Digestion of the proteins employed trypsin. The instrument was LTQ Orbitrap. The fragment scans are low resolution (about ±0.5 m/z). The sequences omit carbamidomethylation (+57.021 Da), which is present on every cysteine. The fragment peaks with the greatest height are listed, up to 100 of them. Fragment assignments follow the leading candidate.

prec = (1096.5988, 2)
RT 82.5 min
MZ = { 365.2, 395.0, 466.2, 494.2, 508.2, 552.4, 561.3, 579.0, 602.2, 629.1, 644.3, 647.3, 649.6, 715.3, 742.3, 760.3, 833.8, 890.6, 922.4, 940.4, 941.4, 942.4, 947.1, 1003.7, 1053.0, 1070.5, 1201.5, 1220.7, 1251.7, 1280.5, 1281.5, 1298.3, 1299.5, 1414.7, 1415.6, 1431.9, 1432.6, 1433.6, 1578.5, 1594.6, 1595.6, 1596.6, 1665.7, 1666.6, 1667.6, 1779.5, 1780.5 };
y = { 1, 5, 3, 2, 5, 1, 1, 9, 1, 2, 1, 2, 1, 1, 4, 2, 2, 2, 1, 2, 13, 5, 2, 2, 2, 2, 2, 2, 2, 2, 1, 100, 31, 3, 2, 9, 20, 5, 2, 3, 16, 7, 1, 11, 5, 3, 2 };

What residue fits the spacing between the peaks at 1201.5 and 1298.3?
The gap amounts to 96.8; the matching residue is proline (P) at residue mass 97.1.

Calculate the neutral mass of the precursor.
2191.183 Da, which is the difference m/z − 1.00728 multiplied by 2.

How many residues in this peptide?
Residue count: 19.

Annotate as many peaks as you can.
494.2 → y4
941.4 → y8
1201.5 → y10 +ME
1298.3 → y11 +P
1432.6 → y12 +K(+6)
1595.6 → y13 +Y
1666.6 → y14 +A
833.8 → y14++
1003.7 → y17++ +LLL
760.3 → b7
1414.7 → y12-H2O
395.0 → b4-H2O
508.2 → b5-H2O
579.0 → b6-H2O
742.3 → b7-H2O
942.4 → y8 isotope
1299.5 → y11 isotope
1433.6 → y12 isotope
1596.6 → y13 isotope
1667.6 → y14 isotope

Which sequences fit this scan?
SVLLLAYK(+6)PMEGNFEEIAR(+6)
Reliability: 99%

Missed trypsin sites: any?
No missed cleavages.